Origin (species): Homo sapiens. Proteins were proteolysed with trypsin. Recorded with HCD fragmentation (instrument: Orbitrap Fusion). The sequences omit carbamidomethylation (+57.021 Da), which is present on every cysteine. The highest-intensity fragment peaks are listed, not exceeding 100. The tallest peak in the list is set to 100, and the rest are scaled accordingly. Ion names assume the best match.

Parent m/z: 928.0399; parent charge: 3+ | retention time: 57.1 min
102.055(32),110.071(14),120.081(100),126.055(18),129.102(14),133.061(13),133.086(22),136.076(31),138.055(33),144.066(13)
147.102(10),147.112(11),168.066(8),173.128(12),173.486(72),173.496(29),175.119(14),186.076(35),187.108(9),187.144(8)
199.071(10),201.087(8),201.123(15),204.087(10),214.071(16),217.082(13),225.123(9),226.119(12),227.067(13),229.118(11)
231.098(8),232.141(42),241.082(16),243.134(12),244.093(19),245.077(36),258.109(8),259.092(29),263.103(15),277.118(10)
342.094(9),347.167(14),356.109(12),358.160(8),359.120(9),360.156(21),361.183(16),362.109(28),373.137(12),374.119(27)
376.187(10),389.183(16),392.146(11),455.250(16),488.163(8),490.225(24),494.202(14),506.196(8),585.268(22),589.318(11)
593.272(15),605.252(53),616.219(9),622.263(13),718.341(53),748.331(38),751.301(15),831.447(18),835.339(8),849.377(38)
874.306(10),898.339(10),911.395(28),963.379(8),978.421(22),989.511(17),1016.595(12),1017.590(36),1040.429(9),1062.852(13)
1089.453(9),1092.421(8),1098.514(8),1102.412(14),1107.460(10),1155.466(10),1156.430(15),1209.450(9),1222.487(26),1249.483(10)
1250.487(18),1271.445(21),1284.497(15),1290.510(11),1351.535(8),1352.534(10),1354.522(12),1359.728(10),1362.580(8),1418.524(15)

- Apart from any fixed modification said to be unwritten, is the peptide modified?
  None.

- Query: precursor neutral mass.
  A neutral mass of 2781.098 Da follows from (m/z − 1.00728) × 3.

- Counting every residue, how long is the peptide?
  22 residues.

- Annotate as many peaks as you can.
  immonium E (102.055), immonium F (120.081), immonium Y (136.076), y1 (175.119), y2 (232.141), internal EDE-H2O (356.109), internal LDE (358.160), b3 (360.156), y3 (361.183), internal EDE (374.119), internal PQY (389.183), internal DEF (392.146), y4 (490.225), b5 (585.268), y5 (605.252), y6 (718.341), b6 (748.331), y7 (849.377), b7 (911.395), y8 (978.421), b8 (1040.429), y9-H2O (1089.453), y9 (1107.460), b9 (1155.466), y10 (1222.487), b10 (1284.497), y11 (1351.535), y11 isotope (1352.534)

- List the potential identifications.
  PFDPQYYEDEFEDEEMLDEEGR [0.99]

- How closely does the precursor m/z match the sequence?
  The calculated m/z equals 928.0377; accordingly, the error equals +2.4 ppm.